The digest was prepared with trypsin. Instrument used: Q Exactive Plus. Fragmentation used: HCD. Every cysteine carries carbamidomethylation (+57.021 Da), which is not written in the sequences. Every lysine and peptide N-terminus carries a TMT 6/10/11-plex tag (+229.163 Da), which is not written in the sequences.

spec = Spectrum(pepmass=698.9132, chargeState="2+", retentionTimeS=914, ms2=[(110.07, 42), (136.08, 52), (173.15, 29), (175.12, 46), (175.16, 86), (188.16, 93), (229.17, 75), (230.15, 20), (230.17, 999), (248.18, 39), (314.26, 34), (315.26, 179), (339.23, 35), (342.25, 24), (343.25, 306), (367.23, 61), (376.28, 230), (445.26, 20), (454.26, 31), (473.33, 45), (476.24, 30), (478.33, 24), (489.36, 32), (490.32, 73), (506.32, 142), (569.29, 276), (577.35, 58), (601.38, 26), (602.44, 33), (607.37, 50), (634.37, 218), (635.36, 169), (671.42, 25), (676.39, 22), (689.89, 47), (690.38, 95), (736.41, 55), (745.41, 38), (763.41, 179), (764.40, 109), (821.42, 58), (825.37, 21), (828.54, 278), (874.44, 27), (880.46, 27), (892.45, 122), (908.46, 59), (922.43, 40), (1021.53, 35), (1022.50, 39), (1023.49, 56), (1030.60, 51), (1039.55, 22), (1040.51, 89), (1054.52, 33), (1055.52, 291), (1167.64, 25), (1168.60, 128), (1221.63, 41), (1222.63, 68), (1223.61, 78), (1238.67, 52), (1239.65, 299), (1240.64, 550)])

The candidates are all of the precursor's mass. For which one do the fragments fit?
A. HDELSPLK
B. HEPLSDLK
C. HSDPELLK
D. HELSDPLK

Answer: C
The number of matched b and y ions is 5 for A, 5 for B, 9 for C and 5 for D.

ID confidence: 0.99
Peaks accounted for: {"y1 +K": 376.28, "y2 +L": 489.36, "y3 +L": 602.44, "y5 +PE": 828.54, "y7 +SD": 1030.60, "b1 +H": 367.23, "b2 +S": 454.26, "b3 +D": 569.29, "b6 +PEL": 908.46, "a1": 339.23, "immonium H": 110.07, "cleaved tag": 230.17}
Probably co-isolated: LYEEGSNK [z=2] - y2 490.32, b2 506.32, y3 577.35, y4 634.37, b3 635.36, y5 763.41, b4 764.40, b5 821.42, y6 892.45, b7 1022.50, y7 1055.52